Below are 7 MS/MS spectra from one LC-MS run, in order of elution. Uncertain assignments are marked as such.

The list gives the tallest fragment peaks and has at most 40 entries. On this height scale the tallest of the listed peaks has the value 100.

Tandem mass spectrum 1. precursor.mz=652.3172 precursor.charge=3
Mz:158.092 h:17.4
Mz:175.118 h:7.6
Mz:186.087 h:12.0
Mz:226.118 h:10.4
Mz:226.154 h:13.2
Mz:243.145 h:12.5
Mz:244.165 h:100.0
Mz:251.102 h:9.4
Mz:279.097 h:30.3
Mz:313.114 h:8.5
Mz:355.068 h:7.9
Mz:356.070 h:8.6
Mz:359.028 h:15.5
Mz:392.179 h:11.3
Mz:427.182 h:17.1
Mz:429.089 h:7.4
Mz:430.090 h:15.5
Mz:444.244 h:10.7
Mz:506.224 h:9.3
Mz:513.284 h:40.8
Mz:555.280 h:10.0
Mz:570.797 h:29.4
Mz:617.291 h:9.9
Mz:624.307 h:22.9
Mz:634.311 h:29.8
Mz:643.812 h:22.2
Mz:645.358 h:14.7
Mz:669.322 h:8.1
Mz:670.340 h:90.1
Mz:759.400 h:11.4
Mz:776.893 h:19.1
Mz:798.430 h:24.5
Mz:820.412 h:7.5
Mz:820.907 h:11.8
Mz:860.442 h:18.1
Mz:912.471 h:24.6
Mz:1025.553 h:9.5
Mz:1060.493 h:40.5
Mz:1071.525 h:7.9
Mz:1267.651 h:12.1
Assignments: {"y7": 798.430, "y10": 1071.525, "y12": 1267.651, "y15^2+": 776.893, "y16^2+": 820.412, "b2": 186.087, "y13-NH3^2+": 669.322, "a2": 158.092, "y16^2+ iso1": 820.907}
Best candidate: NAESPTSPVSGETTSSFKK via the M+1 peak (0.90)
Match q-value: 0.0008

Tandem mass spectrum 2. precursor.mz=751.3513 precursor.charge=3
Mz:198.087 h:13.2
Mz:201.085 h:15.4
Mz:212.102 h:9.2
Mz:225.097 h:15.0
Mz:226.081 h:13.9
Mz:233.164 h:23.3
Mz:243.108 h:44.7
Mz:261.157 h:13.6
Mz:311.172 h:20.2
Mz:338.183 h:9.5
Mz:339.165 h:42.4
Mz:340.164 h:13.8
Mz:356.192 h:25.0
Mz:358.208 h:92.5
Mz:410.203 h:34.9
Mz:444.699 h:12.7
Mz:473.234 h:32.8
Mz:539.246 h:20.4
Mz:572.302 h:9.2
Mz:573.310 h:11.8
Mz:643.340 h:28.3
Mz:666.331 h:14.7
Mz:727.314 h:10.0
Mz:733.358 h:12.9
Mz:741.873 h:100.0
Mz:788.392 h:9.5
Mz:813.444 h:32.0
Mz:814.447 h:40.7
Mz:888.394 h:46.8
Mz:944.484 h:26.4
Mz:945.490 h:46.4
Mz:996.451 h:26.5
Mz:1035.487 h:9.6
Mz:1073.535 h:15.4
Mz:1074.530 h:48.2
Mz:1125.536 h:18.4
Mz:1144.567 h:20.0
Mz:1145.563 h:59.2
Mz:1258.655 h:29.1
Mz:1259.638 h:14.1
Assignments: {"y8": 888.394, "y8^2+": 444.699, "b3-H2O": 340.164, "b5-NH3": 539.246}
Best candidate: DKNTPSPFVETFPEDEEAAK via the M+1 peak (0.55)

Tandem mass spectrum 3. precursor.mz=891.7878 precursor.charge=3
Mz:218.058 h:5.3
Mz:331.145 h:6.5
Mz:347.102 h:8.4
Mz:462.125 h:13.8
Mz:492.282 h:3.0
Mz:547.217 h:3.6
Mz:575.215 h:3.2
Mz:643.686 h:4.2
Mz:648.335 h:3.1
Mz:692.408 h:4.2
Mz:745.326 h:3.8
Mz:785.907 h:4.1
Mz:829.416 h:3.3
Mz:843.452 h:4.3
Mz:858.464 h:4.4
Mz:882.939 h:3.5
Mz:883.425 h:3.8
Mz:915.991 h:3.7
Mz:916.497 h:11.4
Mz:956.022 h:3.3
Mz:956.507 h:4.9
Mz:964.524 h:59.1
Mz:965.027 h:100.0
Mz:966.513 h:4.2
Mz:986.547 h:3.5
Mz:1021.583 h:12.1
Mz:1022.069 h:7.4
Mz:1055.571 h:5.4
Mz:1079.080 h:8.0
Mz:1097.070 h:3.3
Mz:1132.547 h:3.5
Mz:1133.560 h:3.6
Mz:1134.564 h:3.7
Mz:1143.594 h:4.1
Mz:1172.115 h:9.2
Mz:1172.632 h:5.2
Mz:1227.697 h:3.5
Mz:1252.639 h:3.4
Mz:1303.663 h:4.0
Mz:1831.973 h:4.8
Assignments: {"y7": 858.464, "y8": 986.547, "y15": 1831.973, "y15^2+": 916.497, "y16^2+": 965.027, "y18^2+": 1079.080, "y19^2+": 1143.594, "y20^2+": 1172.115, "b3": 331.145, "b7": 745.326, "y16-H2O^2+": 956.022, "y16-NH3^2+": 956.507, "int. C[Carbamidomethyl]G": 218.058, "int. C[Carbamidomethyl]GE": 347.102}
Best candidate: AVC[Carbamidomethyl]GEDLPPLTYEQ[Deamidated]LKDLNLLDR (0.50); alternatively AVC[Carbamidomethyl]GEDLPPLTYEQLKDLN[Deamidated]LLDR (0.05)
The doubt is over which residue is modified.

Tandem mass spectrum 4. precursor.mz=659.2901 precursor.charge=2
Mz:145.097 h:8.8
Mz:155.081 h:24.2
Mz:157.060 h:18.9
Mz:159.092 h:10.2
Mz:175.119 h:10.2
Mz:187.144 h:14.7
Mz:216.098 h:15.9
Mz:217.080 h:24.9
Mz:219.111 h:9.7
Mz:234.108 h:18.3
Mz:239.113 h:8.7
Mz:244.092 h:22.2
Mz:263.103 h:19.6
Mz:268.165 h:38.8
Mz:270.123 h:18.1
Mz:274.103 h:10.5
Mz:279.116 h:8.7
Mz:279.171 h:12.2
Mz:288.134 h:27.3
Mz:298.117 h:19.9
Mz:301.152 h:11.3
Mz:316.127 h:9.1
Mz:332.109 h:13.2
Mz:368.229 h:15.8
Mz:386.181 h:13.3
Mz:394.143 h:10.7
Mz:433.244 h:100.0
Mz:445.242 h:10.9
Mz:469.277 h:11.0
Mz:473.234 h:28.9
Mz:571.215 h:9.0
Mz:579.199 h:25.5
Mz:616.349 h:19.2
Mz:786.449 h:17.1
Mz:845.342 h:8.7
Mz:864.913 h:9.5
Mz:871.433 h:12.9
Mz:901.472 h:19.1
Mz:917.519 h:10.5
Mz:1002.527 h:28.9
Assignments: {"y2": 234.108, "y7": 845.342, "b5": 473.234, "y2-H2O": 216.098, "y2-NH3": 217.080, "y3-NH3": 332.109, "b2-H2O": 155.081, "a2": 145.097, "a5": 445.242}
Best candidate: ATSNVFAMFDQS (0.60)

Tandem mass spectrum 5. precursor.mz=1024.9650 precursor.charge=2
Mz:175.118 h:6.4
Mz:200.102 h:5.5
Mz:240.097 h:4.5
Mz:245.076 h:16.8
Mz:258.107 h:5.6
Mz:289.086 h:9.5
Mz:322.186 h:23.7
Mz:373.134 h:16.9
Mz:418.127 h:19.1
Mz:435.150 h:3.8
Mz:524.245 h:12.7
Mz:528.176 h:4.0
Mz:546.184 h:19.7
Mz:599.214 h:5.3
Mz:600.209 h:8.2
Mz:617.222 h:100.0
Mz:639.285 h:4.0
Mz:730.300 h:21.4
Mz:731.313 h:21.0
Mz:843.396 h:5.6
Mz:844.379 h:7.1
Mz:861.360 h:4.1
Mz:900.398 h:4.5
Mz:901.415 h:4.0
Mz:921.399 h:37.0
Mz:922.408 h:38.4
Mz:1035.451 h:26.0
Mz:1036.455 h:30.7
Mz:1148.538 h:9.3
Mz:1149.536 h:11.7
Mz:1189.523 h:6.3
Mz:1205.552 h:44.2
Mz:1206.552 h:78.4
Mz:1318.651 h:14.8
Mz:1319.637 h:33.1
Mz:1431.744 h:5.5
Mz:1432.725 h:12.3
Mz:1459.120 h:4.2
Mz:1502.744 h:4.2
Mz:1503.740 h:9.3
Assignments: {"y1": 175.118, "y2": 322.186, "y4": 524.245, "y5": 639.285, "y8": 921.399, "y9": 1035.451, "y10": 1148.538, "y11": 1205.552, "y12": 1318.651, "y13": 1431.744, "y14": 1502.744, "b6": 731.313, "b7": 844.379, "b8": 901.415, "b5-H2O": 600.209, "int. DEQ": 373.134, "y8 iso1": 922.408, "y9 iso1": 1036.455, "y10 iso1": 1149.536}
Best candidate: [Carbamyl]-MDEQALLGLNPNADSDFR (0.55)

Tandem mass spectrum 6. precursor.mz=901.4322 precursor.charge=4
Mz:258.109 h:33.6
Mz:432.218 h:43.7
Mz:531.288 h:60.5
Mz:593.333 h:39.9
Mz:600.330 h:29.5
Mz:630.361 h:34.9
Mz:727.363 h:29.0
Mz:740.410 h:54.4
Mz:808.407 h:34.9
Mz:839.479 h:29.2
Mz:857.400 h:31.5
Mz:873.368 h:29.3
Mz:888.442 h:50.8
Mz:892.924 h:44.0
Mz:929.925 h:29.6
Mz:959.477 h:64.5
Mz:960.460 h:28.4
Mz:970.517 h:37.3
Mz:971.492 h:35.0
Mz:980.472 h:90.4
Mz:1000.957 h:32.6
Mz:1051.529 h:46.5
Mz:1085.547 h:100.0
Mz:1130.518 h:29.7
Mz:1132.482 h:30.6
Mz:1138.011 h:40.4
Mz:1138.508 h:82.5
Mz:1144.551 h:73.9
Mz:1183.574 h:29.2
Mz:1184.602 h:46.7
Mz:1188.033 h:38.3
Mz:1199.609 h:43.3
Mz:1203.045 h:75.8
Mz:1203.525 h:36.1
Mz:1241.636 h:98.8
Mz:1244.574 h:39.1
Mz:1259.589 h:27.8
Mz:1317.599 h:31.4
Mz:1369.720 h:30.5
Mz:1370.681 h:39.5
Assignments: {"y3": 432.218, "y4": 531.288, "y5": 630.361, "y7": 888.442, "y8": 959.477, "y10": 1144.551, "y16^2+": 929.925, "y17^2+": 980.472, "y20^2+": 1138.011, "b7": 600.330, "y12-H2O": 1370.681, "y20^2+ iso1": 1138.508}
Best candidate: ASGASILSTLANLEGEETFEATMLGQAEEVVQER, carrying a sodium ion in place of a proton (+21.982 Da) at an undetermined site (0.40)

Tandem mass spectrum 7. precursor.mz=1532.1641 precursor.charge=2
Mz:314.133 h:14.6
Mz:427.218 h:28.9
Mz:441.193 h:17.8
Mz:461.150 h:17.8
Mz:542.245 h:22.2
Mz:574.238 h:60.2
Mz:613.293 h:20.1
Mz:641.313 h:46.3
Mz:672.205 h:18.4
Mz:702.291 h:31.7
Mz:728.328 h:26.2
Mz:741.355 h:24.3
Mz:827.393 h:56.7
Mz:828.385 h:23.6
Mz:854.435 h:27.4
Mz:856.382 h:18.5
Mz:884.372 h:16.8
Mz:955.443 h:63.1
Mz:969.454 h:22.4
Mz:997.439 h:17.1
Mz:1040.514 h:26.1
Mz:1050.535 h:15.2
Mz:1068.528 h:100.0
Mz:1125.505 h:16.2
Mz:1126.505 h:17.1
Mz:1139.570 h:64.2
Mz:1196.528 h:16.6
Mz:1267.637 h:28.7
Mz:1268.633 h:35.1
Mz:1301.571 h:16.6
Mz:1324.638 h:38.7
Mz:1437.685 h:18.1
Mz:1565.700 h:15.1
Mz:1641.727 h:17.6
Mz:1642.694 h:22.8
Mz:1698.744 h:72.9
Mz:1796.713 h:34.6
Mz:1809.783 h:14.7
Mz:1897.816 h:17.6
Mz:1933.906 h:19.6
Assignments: {"y5": 672.205, "y15": 1796.713, "b6": 641.313, "b7": 827.393, "b8": 955.443, "b9": 1068.528, "b10": 1139.570, "b11": 1267.637, "b12": 1324.638, "y4-H3PO4": 461.150, "y5-H3PO4": 574.238, "y6-H3PO4": 702.291, "y11-H3PO4": 1301.571, "y14-H3PO4": 1641.727, "y15-H3PO4": 1698.744, "y17-H3PO4": 1897.816, "b9-H2O": 1050.535, "int. PSE": 314.133, "int. PSEL": 427.218, "int. PSELW": 613.293, "int. PSELWQ": 741.355, "b11 iso1": 1268.633}
Best candidate: VDPSELWQLAQGPQDELEDLQLS[Phospho]EED (0.90)
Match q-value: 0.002

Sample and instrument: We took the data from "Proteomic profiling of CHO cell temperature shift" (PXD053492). Sample species: Cricetulus griseus. Experimental condition: strain: CHO-K1 (monoclonal antibody producing); material: cells; medium: SFM-II; treatment: temperature shift to 31 °C. Digest: trypsin. Tandem mass spectra were obtained on Orbitrap Eclipse by means of HCD fragmentation.